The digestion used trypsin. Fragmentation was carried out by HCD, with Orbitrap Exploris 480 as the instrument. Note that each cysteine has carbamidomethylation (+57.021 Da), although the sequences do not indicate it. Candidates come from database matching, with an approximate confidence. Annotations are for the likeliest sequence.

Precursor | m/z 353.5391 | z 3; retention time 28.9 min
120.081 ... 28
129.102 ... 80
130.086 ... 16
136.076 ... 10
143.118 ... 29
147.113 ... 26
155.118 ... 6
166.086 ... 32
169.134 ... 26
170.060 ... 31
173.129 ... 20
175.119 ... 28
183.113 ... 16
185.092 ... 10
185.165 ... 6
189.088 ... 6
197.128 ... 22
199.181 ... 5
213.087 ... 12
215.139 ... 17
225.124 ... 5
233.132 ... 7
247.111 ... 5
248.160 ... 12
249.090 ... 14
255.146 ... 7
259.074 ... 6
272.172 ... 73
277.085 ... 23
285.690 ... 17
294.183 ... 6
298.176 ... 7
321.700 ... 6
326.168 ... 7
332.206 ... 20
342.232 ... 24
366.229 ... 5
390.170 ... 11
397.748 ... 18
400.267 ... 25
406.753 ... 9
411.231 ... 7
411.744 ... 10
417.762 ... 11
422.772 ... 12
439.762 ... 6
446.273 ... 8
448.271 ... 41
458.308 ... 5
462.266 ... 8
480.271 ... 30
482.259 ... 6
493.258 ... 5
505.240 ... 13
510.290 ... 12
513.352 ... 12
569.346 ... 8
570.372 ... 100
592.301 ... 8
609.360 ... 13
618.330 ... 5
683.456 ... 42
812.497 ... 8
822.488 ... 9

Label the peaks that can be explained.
{"175.119": "y1", "183.113": "b2-CH4SO", "247.111": "b2", "255.146": "y2-NH3", "272.172": "y2", "285.690": "y5^2", "332.206": "p-CH4SO^3", "342.232": "y6^2", "390.170": "int M[Oxidation]EI", "397.748": "y7-H2O^2", "400.267": "y3", "406.753": "y7^2", "448.271": "y8-CH4SO^2", "480.271": "y8^2", "482.259": "b5-CH4SO", "513.352": "y4", "570.372": "y5", "683.456": "y6", "812.497": "y7"}

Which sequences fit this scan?
VM[Oxidation]EIGLKPR
Estimated confidence: 99%
Close rivals: -

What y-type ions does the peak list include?
y1, y2, y3, y4, y5, y6, y7 and y8.

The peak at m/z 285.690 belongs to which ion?
Ion y5^2 is the peak at m/z 285.690: the last 5 residues (GLKPR), charge 2+.